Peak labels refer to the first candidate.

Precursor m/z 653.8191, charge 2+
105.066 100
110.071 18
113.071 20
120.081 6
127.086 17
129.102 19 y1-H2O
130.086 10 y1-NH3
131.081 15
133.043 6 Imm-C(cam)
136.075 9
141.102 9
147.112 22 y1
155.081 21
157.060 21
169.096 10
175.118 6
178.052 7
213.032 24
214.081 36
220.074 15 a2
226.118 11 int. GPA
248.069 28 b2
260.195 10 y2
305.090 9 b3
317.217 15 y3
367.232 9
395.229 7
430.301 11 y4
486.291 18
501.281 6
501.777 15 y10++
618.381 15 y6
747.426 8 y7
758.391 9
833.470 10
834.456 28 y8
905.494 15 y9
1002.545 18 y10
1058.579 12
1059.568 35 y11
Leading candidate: SC(+57.02)GPASQ(+0.98)STLGLK
Assignment confidence: 0.99
Molecular formula: C53H91N15O21S | Theoretical neutral mass: 1305.6235 Da | Protein's organism: Homo sapiens | Measured neutral mass: 1305.624 Da | Order not fixed by the main ion series: S1-C2, S8-T9

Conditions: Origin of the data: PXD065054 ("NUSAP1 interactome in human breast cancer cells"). organism=Homo sapiens. The sample: strain: MDA-MB-231; material: cell lysate; genotype: stable Flag-NUSAP1 expression; health: triple-negative breast cancer; treatment: MG132; dose: 10 µM; time: 6 h; extract: anti-Flag immunoprecipitation. Proteins were cut into peptides with trypsin. The measurements used Q Exactive HF as the mass spectrometer and HCD for fragmentation.